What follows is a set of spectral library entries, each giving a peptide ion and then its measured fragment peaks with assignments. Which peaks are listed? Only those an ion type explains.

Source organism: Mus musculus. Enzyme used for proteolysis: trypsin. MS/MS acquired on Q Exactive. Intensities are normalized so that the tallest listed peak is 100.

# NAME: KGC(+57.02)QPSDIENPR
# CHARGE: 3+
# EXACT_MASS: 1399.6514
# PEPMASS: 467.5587
# mz;Abundance;Annotation
101.072;11;immonium Q
102.056;20;immonium E
133.043;8;immonium C(cam)
157.098;13;internal PS-CO
158.093;5;y1-NH3
167.082;6;internal PS-H2O
175.119;31;y1
185.091;4;internal PS
201.123;19;internal DI-CO
215.139;6;internal IE-CO
218.060;18;internal GC(+57.02)
226.082;6;internal EN-H2O
229.119;5;internal DI
243.134;4;internal IE
244.093;3;internal EN
255.145;41;y2-NH3
272.172;47;y2
282.109;14;internal PSD-H2O
289.098;5;internal C(+57.02)Q
300.119;13;internal PSD
320.648;6;b6-H2O++
321.143;5;b6-NH3++
329.651;6;b6++
346.117;5;internal GC(+57.02)Q
346.154;9;b3
363.180;18;y6-H2O++
369.187;15;y3-NH3
386.215;59;y3
457.187;46;b4-NH3
474.213;39;b4
497.249;15;y4-H2O
515.258;100;y4
628.342;44;y5
658.297;5;b6
743.370;49;y6
755.311;7;b7-H2O
756.304;10;b7-NH3
773.325;49;b7
830.397;15;y7
886.404;4;b8
Conf.: very strong, 99%

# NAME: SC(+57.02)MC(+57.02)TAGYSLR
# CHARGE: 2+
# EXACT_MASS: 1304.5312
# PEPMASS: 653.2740
# mz;Abundance;Annotation
104.054;45;immonium M
133.043;20;immonium C(cam)
136.076;24;immonium Y
158.093;6;y1-NH3
175.119;33;y1
220.076;21;a2
248.070;100;b2
292.079;10;internal C(+57.02)M
375.236;10;y3
379.111;8;b3
595.324;36;y5
666.356;35;y6
767.396;46;y7
927.439;59;y8
1058.472;39;y9
Conf.: very strong, 99%